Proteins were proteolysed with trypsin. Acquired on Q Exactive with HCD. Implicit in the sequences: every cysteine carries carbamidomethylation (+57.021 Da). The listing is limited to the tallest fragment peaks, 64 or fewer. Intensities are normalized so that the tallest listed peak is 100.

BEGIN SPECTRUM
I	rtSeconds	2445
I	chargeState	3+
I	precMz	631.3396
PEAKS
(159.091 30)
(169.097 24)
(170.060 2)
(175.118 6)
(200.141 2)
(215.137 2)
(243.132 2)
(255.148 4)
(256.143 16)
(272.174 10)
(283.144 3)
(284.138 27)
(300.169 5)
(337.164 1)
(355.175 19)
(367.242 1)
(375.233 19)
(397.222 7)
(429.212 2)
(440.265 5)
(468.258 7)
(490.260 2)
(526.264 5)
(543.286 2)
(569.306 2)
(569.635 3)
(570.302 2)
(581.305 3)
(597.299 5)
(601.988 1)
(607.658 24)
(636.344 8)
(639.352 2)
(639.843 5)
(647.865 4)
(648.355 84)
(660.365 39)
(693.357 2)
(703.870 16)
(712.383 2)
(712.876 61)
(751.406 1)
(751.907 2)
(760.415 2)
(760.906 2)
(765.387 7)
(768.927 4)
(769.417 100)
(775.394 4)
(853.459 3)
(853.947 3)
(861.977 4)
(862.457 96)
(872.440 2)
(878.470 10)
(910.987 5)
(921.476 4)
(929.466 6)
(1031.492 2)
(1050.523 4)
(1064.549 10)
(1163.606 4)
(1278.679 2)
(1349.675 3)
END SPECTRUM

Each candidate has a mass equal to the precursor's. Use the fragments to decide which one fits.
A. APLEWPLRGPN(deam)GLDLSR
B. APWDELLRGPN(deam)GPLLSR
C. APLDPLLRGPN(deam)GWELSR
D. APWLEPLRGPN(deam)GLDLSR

Answer: D

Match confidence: 99%
Assignments: 175.118 [y1 +R], 375.233 [y3 +LS], 490.260 [y4 +D], 660.365 [y6 +GL], 775.394 [y7 +N(deam)], 872.440 [y8 +P], 929.466 [y9 +G], 543.286 [y10(2+) +R], 648.355 [y12(2+) +PL], 712.876 [y13(2+) +E], 769.417 [y14(2+) +L], 862.457 [y15(2+) +W], 910.987 [y16(2+) +P], 607.658 [y16(3+)], 169.097 [b2 +AP], 355.175 [b3 +W], 468.258 [b4 +L], 597.299 [b5 +E], 1278.679 [y12-NH3], 639.352 [y12-H2O(2+)], 639.843 [y12-NH3(2+)], 703.870 [y13-H2O(2+)], 760.415 [y14-H2O(2+)], 760.906 [y14-NH3(2+)], 853.459 [y15-H2O(2+)], 853.947 [y15-NH3(2+)], 337.164 [b3-H2O], 693.357 [b13-NH3(2+)], 440.265 [a4], 569.306 [a5], 215.137 [internal-LE-CO], 243.132 [internal-LE], 256.143 [internal-PW-CO], 272.174 [internal-WL-CO], 284.138 [internal-PW], 300.169 [internal-WL], 367.242 [internal-PLR], 397.222 [internal-PWL], 429.212 [internal-WLE], 526.264 [internal-PWLE], 636.344 [internal-PLRGPN(deam)], 159.091 [imm W]